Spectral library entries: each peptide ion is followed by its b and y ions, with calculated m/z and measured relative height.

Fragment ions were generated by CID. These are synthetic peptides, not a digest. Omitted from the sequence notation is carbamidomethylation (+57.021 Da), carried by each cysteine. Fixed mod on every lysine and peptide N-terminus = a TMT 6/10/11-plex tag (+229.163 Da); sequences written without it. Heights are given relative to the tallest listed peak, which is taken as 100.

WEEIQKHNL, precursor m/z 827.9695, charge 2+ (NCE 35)
ion 383.204: 4 "y3"
ion 416.250: 7 "b1"
ion 545.292: 14 "b2"
ion 620.348: 1 "y8++"
ion 636.871: 24 "b6++"
ion 674.335: 22 "b3"
ion 705.401: 46 "b7++"
ion 740.462: 21 "y4"
ion 762.422: 100 "b8++"
ion 787.419: 12 "b4"
ion 868.520: 10 "y5"
ion 915.477: 11 "b5"
ion 981.604: 16 "y6"
ion 1110.647: 14 "y7"
ion 1239.689: 11 "y8"
ion 1272.735: 9 "b6"

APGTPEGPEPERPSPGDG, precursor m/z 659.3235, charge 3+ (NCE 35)
ion 248.088: 4 "y3"
ion 301.207: 7 "b1"
ion 345.140: 23 "y4"
ion 432.173: 1 "y5"
ion 455.282: 6 "b3"
ion 456.215: 43 "y9++"
ion 520.736: 2 "y10++"
ion 529.225: 26 "y6"
ion 556.329: 41 "b4"
ion 569.262: 50 "y11++"
ion 597.773: 43 "y12++"
ion 685.326: 16 "y7"
ion 710.821: 31 "y14++"
ion 724.373: 91 "b12++"
ion 761.344: 1 "y15++"
ion 782.425: 23 "b6"
ion 789.855: 2 "y16++"
ion 814.369: 3 "y8"
ion 816.415: 100 "b14++"
ion 838.382: 3 "y17++"
ion 839.446: 32 "b7"
ion 864.941: 2 "b15++"
ion 893.452: 10 "b16++"
ion 911.422: 61 "y9"
ion 936.499: 1 "b8"
ion 1040.464: 2 "y10"
ion 1065.541: 18 "b9"
ion 1137.517: 6 "y11"
ion 1162.594: 5 "b10"
ion 1194.539: 2 "y12"

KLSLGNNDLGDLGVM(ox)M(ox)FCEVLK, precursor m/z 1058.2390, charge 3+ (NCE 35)
ion 376.276: 25 "y1"
ion 489.360: 30 "y2"
ion 536.350: 2 "b6++"
ion 587.428: 8 "b1"
ion 588.428: 18 "y3"
ion 593.371: 2 "b7++"
ion 650.885: 55 "b8++"
ion 659.824: 10 "y8++"
ion 700.512: 5 "b2"
ion 707.427: 15 "b9++"
ion 717.471: 15 "y4"
ion 735.938: 10 "b10++"
ion 737.869: 5 "y10++"
ion 787.544: 2 "b3"
ion 793.451: 100 "b11++"
ion 794.411: 52 "y11++"
ion 849.993: 48 "b12++"
ion 877.501: 32 "y5"
ion 878.504: 40 "b13++"
ion 880.435: 5 "y13++"
ion 900.628: 8 "b4"
ion 928.038: 52 "b14++"
ion 936.977: 5 "y14++"
ion 957.650: 2 "b5"
ion 994.491: 8 "y15++"
ion 1001.556: 30 "b15++"
ion 1024.570: 25 "y6"
ion 1071.693: 5 "b6"
ion 1075.073: 8 "b16++"
ion 1108.534: 5 "y17++"
ion 1148.608: 20 "b17++"
ion 1171.605: 15 "y7"
ion 1185.736: 5 "b7"
ion 1228.623: 10 "b18++"
ion 1293.144: 10 "b19++"
ion 1293.644: 12 "y21++"
ion 1300.763: 15 "b8"
ion 1318.641: 27 "y8"
ion 1342.679: 35 "b20++"
ion 1399.221: 43 "b21++"
ion 1413.847: 15 "b9"
ion 1417.709: 5 "y9"
ion 1470.868: 8 "b10"
ion 1474.731: 22 "y10"
ion 1585.895: 18 "b11"
ion 1587.815: 22 "y11"
ion 1698.979: 18 "b12"
ion 1756.000: 5 "b13"
ion 1759.863: 5 "y13"
ion 1855.069: 10 "b14"
ion 1872.947: 8 "y14"

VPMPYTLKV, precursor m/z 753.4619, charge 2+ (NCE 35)
ion 329.239: 52 "b1"
ion 426.291: 2 "b2"
ion 475.344: 18 "y2"
ion 557.332: 10 "b3"
ion 588.428: 6 "y3"
ion 589.346: 5 "y8++"
ion 689.476: 8 "y4"
ion 694.922: 14 "b8++"
ion 817.448: 2 "b5"
ion 852.539: 2 "y5"
ion 918.496: 2 "b6"
ion 949.592: 33 "y6"
ion 1031.580: 3 "b7"
ion 1080.632: 3 "y7"
ion 1177.685: 100 "y8"

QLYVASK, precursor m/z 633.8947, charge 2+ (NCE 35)
ion 317.210: 2 "y4++"
ion 358.229: 89 "b1"
ion 376.276: 48 "y1"
ion 398.742: 3 "y5++"
ion 455.284: 2 "y6++"
ion 463.308: 59 "y2"
ion 471.313: 100 "b2"
ion 534.345: 99 "y3"
ion 733.445: 60 "b4"
ion 796.477: 97 "y5"
ion 804.482: 31 "b5"
ion 891.514: 20 "b6"
ion 909.561: 95 "y6"